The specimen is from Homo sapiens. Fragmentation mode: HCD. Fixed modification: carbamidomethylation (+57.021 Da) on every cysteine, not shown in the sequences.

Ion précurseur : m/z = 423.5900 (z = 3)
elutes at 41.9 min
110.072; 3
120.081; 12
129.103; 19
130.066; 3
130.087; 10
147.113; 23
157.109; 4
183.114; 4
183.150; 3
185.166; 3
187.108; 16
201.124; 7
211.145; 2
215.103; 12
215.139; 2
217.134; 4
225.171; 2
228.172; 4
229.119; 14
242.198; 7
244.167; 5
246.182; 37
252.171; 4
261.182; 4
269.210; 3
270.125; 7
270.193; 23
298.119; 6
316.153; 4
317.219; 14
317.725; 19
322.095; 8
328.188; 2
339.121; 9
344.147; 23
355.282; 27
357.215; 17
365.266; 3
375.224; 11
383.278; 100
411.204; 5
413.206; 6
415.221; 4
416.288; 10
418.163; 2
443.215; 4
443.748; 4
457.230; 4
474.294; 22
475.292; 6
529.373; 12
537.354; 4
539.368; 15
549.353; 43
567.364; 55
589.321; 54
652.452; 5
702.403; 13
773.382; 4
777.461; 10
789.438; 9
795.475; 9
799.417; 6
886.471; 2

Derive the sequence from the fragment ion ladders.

Precursor at m/z 423.5900 and 3+, hence neutral mass 1267.748 Da.

Series: y; read from: C-terminus; start: water plus a proton (19.018):
y1 147.113: +128.095 = K
y2 246.182: +99.069 = V
y3 375.224: +129.042 = E
y4 474.294: +99.070 = V
y5 589.321: +115.027 = D
y6 702.403: +113.082 = L/I
y7 789.438: +87.035 = S
Subtract the last y ion from the whole peptide (MH+): 479.32 = a stretch of undetermined residues

b-ion ladder, read starting at the N-terminus, from a single proton (1.007):
b2 270.193: +269.186 = a gap consistent with L/I + R
b3 383.278: +113.085 = L/I
b5 567.364: +184.086 = a gap consistent with P + S
b7 795.475: +228.111 = a gap consistent with D + L/I, or E + V, or M + P

From b 383.278, y 789.438 and the neutral mass: 97.05 = P

Together the steps give [269.186 Da]LPSLDVEVK, with each open stretch written as its mass. L is written for L/I.

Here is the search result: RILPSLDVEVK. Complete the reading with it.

RI weighs 269.185, for the gap of 269.186.
Its calculated mass is 1267.750 Da, and the precursor gives 1267.748.

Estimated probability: 0.90
Labelled peaks: b3 383.278, b5 567.364, y5 589.321, b5-H2O 549.353, y2 246.182, a3 355.282, y1 147.113, b2 270.193, internal DVE 344.147, y4 474.294, y1-H2O 129.103, y3-H2O 357.215, internal DV-CO 187.108, a5 539.368, internal LD 229.119, y6 702.403, internal DV 215.103, y3 375.224, b7-H2O 777.461, y1-NH3 130.087, y7 789.438, b7 795.475, a2 242.198, internal SL 201.124, internal PSLD 413.206, y2-H2O 228.172, y8^2 443.748, internal SLDV 415.221, internal DVEV 443.215, internal SL-H2O 183.114, internal SLD 316.153, internal LDVE 457.230, internal LP-CO 183.150, b3-H2O 365.266, internal LP 211.145, internal LDV 328.188